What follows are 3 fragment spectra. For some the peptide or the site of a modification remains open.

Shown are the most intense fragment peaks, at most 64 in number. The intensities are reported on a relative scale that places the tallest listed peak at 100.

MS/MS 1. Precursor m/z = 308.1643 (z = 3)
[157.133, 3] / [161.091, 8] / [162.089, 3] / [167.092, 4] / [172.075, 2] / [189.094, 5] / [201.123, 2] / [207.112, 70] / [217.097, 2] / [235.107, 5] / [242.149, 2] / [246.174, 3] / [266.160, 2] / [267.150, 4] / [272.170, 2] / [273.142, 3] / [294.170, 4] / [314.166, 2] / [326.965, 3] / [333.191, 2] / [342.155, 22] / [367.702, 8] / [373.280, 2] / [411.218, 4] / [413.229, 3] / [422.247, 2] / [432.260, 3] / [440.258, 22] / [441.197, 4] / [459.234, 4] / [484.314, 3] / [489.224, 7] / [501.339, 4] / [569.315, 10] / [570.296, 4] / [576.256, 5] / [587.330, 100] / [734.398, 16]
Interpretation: TSFFH(+57.02)VK, probability 70%; or other, probability 30%
Assigned peaks: a2 (161.09) | SF-CO internal (207.11) | SF-H2O internal (217.10) | SF internal (235.11) | y4 2+ (294.17) | FH(+57.02) internal (342.16) | y5 2+ (367.70) | y6 2+ (411.22) | y3 (440.26) | FFH(+57.02) internal (489.22) | y4-H2O (569.32) | SFFH(+57.02) internal (576.26) | y4 (587.33) | y5 (734.40)

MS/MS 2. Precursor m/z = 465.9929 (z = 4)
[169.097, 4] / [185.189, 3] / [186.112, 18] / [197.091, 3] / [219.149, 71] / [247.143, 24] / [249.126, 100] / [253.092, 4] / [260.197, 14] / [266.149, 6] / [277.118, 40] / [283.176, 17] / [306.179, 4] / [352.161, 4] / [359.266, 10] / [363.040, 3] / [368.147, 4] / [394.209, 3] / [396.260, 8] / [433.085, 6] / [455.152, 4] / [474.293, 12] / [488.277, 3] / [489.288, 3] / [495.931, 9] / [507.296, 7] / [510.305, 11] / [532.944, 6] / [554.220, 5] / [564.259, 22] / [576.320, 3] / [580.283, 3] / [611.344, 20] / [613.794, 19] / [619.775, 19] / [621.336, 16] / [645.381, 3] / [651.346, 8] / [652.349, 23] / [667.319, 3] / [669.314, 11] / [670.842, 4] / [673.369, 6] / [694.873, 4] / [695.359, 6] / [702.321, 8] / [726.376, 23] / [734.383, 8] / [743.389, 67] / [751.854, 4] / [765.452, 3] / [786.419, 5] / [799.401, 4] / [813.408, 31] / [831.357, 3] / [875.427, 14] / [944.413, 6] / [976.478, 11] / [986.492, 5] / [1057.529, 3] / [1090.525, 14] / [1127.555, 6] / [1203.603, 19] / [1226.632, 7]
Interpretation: VFEPK(+57.02)LNYSDHDVIK, probability 85%; or other, probability 15%
Assigned peaks: a2 (219.15) | b2 (247.14) | FE-CO internal (249.13) | DH internal (253.09) | y2 (260.20) | FE internal (277.12) | PK(+57.02) internal (283.18) | y5 2+ (306.18) | HDV internal (352.16) | y3 (359.27) | PK(+57.02)L internal (396.26) | SDHD internal (455.15) | y4 (474.29) | y12 3+ (495.93) | PK(+57.02)LN internal (510.31) | y5 (611.34) | PK(+57.02)LNY internal (673.37) | y11 2+ (694.87) | y6 (726.38) | y12-H2O 2+ (734.38) | y12 2+ (743.39) | b12 2+ (751.85) | y13-NH3 2+ (799.40) | y7 (813.41) | y8 (976.48) | y9 (1090.53) | y10 (1203.60)

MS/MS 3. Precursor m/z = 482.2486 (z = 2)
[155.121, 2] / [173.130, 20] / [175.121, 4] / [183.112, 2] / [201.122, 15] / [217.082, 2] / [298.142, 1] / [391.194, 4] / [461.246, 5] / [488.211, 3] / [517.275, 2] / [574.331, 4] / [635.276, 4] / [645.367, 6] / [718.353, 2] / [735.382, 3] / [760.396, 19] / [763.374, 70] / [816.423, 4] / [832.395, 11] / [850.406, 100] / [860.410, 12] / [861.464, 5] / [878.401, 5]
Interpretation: LSKFD(-18.01)SER, probability 80%; or LSKFDSE(-18.01)R, probability 5%; or other, probability 15%
Assigned peaks, taking the likeliest candidate: a2 (173.13) | y1 (175.12) | b2-H2O (183.11) | b2 (201.12) | SE internal (217.08) | y3 (391.19) | y4 (488.21) | y5 (635.28) | y6 (763.37) | y7-H2O (832.40) | y7 (850.41)

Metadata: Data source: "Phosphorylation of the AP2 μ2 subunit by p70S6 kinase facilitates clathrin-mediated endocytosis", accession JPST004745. The material is from Rattus rattus. Ap2m1 (μ2) protein analysed for phosphosites on an LTQ Orbitrap Elite. The sample was digested using trypsin. The instrument in this experiment was LTQ Orbitrap Elite.